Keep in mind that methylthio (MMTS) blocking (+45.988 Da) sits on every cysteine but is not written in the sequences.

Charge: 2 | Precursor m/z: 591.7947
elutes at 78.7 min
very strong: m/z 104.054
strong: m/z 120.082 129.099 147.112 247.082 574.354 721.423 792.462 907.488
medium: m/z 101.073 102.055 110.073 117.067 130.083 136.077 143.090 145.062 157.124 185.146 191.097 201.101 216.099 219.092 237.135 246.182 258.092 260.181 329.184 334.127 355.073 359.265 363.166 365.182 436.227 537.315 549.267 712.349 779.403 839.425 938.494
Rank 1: GSMDAFSQIVK
Chance of being right: 99%
Elemental formula: C51H83N13O17S
Calculated monoisotopic mass: 1181.5751 Da
Precursor error: -0.2 ppm
Bonds covered: 8 of 10
Precursor neutral mass: 1181.575 Da
Order not shown by the fragments: G1-S2, S7-Q8
Fragment assignments: 147.112 = y1+ | 246.182 = y2+ | 359.265 = y3+ | 574.354 = y5+ | 721.423 = y6+ | 792.462 = y7+ | 907.488 = y8+ | 145.062 = b2+ | 258.092 = b3-H2O+ | 117.067 = a2+ | 216.099 = SQ internal | 329.184 = SQI internal | 363.166 = FSQ internal | 104.054 = imm M | 120.082 = imm F

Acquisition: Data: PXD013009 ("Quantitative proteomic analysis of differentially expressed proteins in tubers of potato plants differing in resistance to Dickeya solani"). Sample from Solanum tuberosum. Lyophilized tuber tissue solubilized in ammonium bicarbonate/SDS, acetone precipitated, Lys-C and trypsin digested; nanoACQUITY BEH C18 nano-LC (5-35% acetonitrile, 180 min) coupled to Q Exactive, data-dependent MS/MS. Proteolytic enzyme: trypsin. Instrument for these spectra: Q Exactive.